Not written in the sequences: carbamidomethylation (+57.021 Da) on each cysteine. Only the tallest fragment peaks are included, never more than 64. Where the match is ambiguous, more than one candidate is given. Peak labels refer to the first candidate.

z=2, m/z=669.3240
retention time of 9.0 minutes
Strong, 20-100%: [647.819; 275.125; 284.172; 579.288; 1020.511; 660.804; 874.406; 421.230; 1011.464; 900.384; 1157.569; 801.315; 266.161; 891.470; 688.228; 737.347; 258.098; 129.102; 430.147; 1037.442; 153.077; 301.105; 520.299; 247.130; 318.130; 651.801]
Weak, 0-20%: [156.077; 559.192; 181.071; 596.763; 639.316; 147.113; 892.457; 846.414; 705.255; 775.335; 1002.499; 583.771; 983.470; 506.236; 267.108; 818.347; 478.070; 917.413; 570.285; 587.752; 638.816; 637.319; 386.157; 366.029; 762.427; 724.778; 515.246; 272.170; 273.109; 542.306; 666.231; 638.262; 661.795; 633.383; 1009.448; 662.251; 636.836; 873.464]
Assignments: 147.11 -> y1; 284.17 -> y2; 421.23 -> y3; 520.30 -> y4; 633.38 -> y5; 762.43 -> y6; 891.47 -> y7; 1020.51 -> y8; 1157.57 -> y9; 579.29 -> y9^2; 181.07 -> b1; 318.13 -> b2; 705.26 -> b5; 818.35 -> b6; 917.41 -> b7; 129.10 -> y1-H2O; 266.16 -> y2-H2O; 873.46 -> y7-H2O; 1002.50 -> y8-H2O; 570.29 -> y9-H2O^2; 153.08 -> a1; 660.80 -> parent-NH3^2
Potential peptides:
  [Carbamyl]-HHEEEIVHHK (secure)
Chemical formula: C57H84N20O18
Theoretical neutral mass: 1336.6272 Da
Matched intensity: 42%
Protein: ATPase inhibitor, mitochondrial (ATP5IF1, Q9UII2)
Location: 73-82
Organism: Homo sapiens
Observed mass: 1336.633 Da

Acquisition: Derived from Homo sapiens. Recorded for this sample: strain: HEK293; material: cells; dose: 25 µg peptide. Digestion enzyme: trypsin. Fragmentation: HCD.